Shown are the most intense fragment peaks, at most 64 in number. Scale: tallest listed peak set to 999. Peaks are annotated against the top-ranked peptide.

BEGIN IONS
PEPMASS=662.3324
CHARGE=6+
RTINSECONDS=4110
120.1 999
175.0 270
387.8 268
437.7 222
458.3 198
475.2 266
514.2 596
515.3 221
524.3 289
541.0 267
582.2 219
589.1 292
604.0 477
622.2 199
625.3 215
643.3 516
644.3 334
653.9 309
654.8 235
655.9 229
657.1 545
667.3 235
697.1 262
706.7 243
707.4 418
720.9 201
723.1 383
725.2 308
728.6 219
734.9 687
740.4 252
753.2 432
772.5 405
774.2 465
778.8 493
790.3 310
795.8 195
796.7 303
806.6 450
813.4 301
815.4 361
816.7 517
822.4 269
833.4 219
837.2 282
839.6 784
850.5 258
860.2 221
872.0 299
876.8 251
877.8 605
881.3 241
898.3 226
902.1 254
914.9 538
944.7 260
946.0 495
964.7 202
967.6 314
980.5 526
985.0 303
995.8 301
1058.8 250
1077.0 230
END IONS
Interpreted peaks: 175.0 = y1+ +R, 514.2 = y4+ +TTH, 643.3 = y5+ +E, 774.2 = y6+ +M, 387.8 = y6++, 944.7 = y16++, 653.9 = y17+++ +A, 734.9 = y19+++ +DK, 772.5 = y20+++ +L, 815.4 = y21+++ +E, 914.9 = y24+++ +LNA, 813.4 = b7+, 967.6 = b9+ +PG, 541.0 = b10++ +L, 625.3 = y5-H2O+, 120.1 = immonium F, 515.3 = y4+ isotope
Putative peptide: IGQIHYTPGLFLNAELDKASEDNERNGLVMETTHR
Probability correct: 0.99
Modified residues: none
Matched intensity: 32%
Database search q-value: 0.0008
Protein: Phosphatidylserine decarboxylase proenzyme (psd, A0AAX3WEI2)
Species: Methylorubrum extorquens
Stretches of unproven order: I1-T7, P8-G9, L12-A14, D17-K18, S20-V29, T32-H34

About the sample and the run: The sample is from Methylorubrum extorquens PA1. Recorded for this sample: strain: PA1; material: bacterial cells. Proteins were cut into peptides with trypsin. Data were collected with HCD fragmentation on Orbitrap Fusion. Expect fragment mass errors of up to 0.5 m/z.